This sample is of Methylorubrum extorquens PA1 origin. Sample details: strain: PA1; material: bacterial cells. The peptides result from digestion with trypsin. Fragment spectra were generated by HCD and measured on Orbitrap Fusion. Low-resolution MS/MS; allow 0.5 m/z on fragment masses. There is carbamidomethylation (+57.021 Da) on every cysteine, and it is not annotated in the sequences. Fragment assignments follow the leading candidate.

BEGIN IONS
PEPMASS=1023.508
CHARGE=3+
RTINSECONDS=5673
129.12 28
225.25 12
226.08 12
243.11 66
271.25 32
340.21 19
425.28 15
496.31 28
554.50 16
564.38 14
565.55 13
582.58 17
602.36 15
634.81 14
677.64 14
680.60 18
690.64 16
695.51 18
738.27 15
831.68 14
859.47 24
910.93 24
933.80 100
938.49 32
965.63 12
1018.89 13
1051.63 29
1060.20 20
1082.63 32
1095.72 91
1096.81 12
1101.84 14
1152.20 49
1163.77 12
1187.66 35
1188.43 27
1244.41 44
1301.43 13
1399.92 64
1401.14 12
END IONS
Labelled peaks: 690.64 is y8, 859.47 is y18²⁺, 938.49 is y20²⁺, 1060.20 is y22²⁺, 1095.72 is y23²⁺, 1152.20 is y24²⁺, 1187.66 is y25²⁺, 1244.41 is y26²⁺, 1399.92 is y29²⁺, 933.80 is y29³⁺, 271.25 is b4, 582.58 is b7, 695.51 is b8, 602.36 is y7-NH3, 564.38 is b7-H2O, 677.64 is b8-H2O, 554.50 is a7 or y17³⁺
Candidate peptides: {"GGGVPTLIAIAQDASGNAHDLGLSYASAN(deam)GGGR": "85%"}
Calculated monoisotopic mass: 3067.4959 Da | Intensity explained: 57% | Bonds covered: 9 of 32 | Protein match: Ketol-acid reductoisomerase (NADP(+)) (ilvC, A9VZF3) | Precursor neutral mass: 3067.502 Da | Residues whose order the peaks leave open: G1-V4, P5-L7, Q12-D13, A14-S15, G16-Y25, A26-R33